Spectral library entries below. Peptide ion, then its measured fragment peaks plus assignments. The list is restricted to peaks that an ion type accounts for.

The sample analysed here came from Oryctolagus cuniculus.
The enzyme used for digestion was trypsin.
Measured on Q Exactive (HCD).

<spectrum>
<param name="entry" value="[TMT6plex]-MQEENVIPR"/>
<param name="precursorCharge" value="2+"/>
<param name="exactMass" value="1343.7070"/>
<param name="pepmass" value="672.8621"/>
<ions>
<ion mz="102.055" height="11" assignment="immonium E"/>
<ion mz="112.087" height="15" assignment="immonium R-NH3"/>
<ion mz="158.092" height="15" assignment="y1-NH3"/>
<ion mz="175.119" height="23" assignment="y1"/>
<ion mz="230.170" height="100" assignment="tag ion"/>
<ion mz="244.093" height="10" assignment="internal-EN"/>
<ion mz="255.144" height="50" assignment="y2-NH3"/>
<ion mz="272.171" height="56" assignment="y2"/>
<ion mz="333.215" height="27" assignment="a1"/>
<ion mz="361.210" height="31" assignment="b1"/>
<ion mz="385.255" height="13" assignment="y3"/>
<ion mz="489.268" height="26" assignment="b2"/>
<ion mz="598.365" height="21" assignment="y5"/>
<ion mz="618.310" height="22" assignment="b3"/>
<ion mz="727.408" height="23" assignment="y6"/>
<ion mz="747.356" height="33" assignment="b4"/>
<ion mz="833.402" height="10" assignment="a5"/>
<ion mz="861.397" height="92" assignment="b5"/>
<ion mz="932.466" height="16" assignment="a6"/>
<ion mz="960.468" height="49" assignment="b6"/>
<ion mz="984.509" height="21" assignment="y8"/>
</ions>
</spectrum>
Probability: 0.99

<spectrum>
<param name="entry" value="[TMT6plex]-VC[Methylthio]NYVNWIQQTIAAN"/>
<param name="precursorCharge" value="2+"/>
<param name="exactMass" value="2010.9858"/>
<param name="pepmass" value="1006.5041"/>
<ions>
<ion mz="101.071" height="12" assignment="immonium Q"/>
<ion mz="133.061" height="18" assignment="y1"/>
<ion mz="136.076" height="16" assignment="immonium Y"/>
<ion mz="159.092" height="100" assignment="immonium W"/>
<ion mz="230.170" height="11" assignment="tag ion"/>
<ion mz="242.150" height="8" assignment="internal-IQ"/>
<ion mz="257.124" height="12" assignment="y3-H2O"/>
<ion mz="301.129" height="7" assignment="internal-NW"/>
<ion mz="301.243" height="8" assignment="a1"/>
<ion mz="329.238" height="7" assignment="b1"/>
<ion mz="414.214" height="7" assignment="internal-NWI"/>
<ion mz="592.277" height="20" assignment="b3"/>
<ion mz="727.345" height="10" assignment="a4"/>
<ion mz="755.341" height="46" assignment="b4"/>
<ion mz="854.411" height="32" assignment="b5"/>
<ion mz="940.454" height="10" assignment="a6"/>
<ion mz="968.452" height="85" assignment="b6"/>
<ion mz="1126.531" height="13" assignment="a7"/>
<ion mz="1154.528" height="26" assignment="b7"/>
<ion mz="1267.612" height="23" assignment="b8"/>
</ions>
</spectrum>
Probability: 0.99

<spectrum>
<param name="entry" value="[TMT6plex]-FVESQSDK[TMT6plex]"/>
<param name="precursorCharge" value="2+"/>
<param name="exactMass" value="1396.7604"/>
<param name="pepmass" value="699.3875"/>
<ions>
<ion mz="230.170" height="100" assignment="tag ion"/>
<ion mz="349.243" height="14" assignment="a1"/>
<ion mz="376.276" height="47" assignment="y1"/>
<ion mz="377.238" height="18" assignment="b1"/>
<ion mz="476.306" height="10" assignment="b2"/>
<ion mz="605.349" height="14" assignment="b3"/>
<ion mz="692.381" height="13" assignment="b4"/>
<ion mz="706.393" height="6" assignment="y4"/>
<ion mz="793.424" height="10" assignment="y5"/>
<ion mz="820.443" height="10" assignment="b5"/>
<ion mz="907.473" height="8" assignment="b6"/>
<ion mz="922.467" height="7" assignment="y6"/>
</ions>
</spectrum>
Probability: 0.99